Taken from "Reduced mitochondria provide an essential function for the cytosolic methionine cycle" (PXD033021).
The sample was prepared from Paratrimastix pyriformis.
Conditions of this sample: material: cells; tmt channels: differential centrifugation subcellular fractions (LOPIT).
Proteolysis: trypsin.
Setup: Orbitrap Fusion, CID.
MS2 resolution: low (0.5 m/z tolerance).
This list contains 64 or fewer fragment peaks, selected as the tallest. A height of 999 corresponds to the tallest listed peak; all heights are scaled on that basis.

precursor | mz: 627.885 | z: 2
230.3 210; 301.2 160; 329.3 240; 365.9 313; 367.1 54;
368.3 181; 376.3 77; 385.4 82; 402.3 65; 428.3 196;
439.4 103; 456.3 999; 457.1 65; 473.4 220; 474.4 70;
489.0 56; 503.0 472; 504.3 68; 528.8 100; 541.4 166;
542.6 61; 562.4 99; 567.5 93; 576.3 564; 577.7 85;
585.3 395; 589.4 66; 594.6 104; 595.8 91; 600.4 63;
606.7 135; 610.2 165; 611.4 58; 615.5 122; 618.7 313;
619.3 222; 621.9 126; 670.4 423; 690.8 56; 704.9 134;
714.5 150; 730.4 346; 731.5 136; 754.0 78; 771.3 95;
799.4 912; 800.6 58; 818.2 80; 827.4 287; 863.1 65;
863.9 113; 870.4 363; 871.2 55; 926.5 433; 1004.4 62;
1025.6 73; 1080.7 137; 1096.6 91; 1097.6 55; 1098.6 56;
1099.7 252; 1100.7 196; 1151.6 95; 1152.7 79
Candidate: [TMT6plex]-VVLEEAPLR [0.99]
PTMs: a TMT 6/10/11-plex tag on the N-terminus
Calculated mass: 1253.7546 Da
Explained intensity: 48%
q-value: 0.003
From protein: Narbonolide/10-deoxymethynolide synthase PikA1 (PAPYR_8948, A0ABQ8U9J5)
Residues: 9703-9711
Neutral mass: 1253.755 Da
Assigned peaks:
456.3 → y4
799.4 → b5
926.5 → y8
670.4 → b4
585.3 → y5
870.4 → b6
618.7 → prec-H2O++
827.4 → y7
329.3 → b1
428.3 → b2
368.3 → y3-NH3
541.4 → b3
301.2 → a1
714.5 → y6
1080.7 → b8
385.4 → y3
542.6 → b3 iso1